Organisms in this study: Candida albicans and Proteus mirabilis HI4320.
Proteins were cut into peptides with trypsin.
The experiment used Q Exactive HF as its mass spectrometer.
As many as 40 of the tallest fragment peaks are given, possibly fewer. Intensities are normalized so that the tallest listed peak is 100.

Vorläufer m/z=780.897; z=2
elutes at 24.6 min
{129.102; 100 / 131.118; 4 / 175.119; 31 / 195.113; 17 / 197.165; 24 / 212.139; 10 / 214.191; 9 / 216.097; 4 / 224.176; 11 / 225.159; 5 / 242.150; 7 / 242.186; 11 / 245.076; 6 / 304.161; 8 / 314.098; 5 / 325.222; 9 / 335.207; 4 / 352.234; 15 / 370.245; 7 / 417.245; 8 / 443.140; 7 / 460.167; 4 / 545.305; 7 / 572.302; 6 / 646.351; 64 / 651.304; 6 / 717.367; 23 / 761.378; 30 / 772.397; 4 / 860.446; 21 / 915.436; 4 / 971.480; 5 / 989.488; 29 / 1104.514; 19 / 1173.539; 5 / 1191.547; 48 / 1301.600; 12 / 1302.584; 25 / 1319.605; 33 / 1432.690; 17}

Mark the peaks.
y1 +R at 175.119, y2 +E at 304.161, y3 +I at 417.245, y4 +Q at 545.305, y5 +T at 646.351, y6 +D at 761.378, y7 +V at 860.446, y8 +E at 989.488, y9 +D at 1104.514, y10 +S at 1191.547, y11 +Q at 1319.605, y12 +I at 1432.690, b2 +KI at 242.186, b3 +Q at 370.245, b5 +SD at 572.302, b8 +EVD at 915.436, y8-H2O at 971.480, y10-H2O at 1173.539, y11-H2O at 1301.600, y11-NH3 at 1302.584, y11-H2O^2 at 651.304, b2-H2O at 224.176, b2-NH3 at 225.159, b3-H2O at 352.234, a2 at 214.191, internal-QS at 216.097, internal-IQ at 242.150, internal-DE at 245.076, internal-QSDE at 460.167

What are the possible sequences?
* KIQSDEVDTQIER, probability 0.99